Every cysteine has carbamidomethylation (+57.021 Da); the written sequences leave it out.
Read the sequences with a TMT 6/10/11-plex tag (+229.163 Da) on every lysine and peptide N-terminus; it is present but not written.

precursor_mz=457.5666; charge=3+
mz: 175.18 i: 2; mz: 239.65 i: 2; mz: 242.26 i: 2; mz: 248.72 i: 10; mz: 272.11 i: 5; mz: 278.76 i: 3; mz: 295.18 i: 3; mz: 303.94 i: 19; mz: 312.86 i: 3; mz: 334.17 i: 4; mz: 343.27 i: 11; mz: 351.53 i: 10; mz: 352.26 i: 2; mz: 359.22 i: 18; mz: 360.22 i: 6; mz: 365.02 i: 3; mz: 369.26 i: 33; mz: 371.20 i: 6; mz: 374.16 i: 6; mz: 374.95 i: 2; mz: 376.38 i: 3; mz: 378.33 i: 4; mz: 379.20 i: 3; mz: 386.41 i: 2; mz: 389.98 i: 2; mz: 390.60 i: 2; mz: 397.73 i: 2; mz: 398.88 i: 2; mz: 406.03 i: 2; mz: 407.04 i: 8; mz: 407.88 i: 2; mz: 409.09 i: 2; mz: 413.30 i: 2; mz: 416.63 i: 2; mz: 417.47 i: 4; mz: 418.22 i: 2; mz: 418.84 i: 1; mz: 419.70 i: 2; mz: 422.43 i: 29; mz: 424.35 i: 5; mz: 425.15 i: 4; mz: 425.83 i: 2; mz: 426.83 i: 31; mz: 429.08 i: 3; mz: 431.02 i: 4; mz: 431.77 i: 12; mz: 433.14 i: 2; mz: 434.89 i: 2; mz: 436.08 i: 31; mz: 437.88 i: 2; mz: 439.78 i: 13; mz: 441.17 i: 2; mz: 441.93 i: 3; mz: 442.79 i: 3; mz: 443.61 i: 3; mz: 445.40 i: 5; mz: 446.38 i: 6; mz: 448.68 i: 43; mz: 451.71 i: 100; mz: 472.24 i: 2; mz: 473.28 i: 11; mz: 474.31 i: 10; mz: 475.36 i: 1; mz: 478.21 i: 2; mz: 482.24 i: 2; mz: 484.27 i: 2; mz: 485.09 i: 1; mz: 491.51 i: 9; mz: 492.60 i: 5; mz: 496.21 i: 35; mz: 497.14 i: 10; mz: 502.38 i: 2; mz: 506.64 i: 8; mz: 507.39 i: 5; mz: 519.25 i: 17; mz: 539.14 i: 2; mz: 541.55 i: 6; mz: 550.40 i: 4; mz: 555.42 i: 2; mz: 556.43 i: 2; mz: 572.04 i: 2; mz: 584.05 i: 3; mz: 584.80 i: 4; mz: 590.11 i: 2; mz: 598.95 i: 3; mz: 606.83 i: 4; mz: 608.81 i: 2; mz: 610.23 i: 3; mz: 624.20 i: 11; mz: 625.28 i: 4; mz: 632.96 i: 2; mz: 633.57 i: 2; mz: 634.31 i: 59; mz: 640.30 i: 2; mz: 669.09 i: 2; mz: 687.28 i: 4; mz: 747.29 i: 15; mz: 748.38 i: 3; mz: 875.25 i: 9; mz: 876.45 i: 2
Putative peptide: SSDDIQHSPR, 99%
Formula: C53[13C]4H92N17[15N]O21
Calculated mass: 1369.6789 Da
Intensity explained: 48%
Cleavages seen: 7 of 9
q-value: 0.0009
Source protein: Teneurin-1 (Tenm1, Q9WTS4)
Stretches of unproven order: S1-D3
Peak labels:
* 175.18 = y1
* 248.72 = y4²⁺
* 272.11 = y2
* 359.22 = y3
* 360.22 = y3 iso1
* 369.26 = y6²⁺
* 426.83 = y7²⁺
* 451.71 = precursor-H2O³⁺
* 478.21 = y4-H2O
* 496.21 = y4
* 497.14 = y4 iso1
* 519.25 = b3
* 624.20 = y5
* 625.28 = y5 iso1
* 634.31 = b4
* 747.29 = b5
* 748.38 = b5 iso1
* 875.25 = b6

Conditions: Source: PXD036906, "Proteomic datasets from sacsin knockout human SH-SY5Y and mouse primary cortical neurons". Derived from Mus musculus. Digested with trypsin. Peptides were fragmented with CID. Low-resolution MS/MS; allow 0.5 m/z on fragment masses.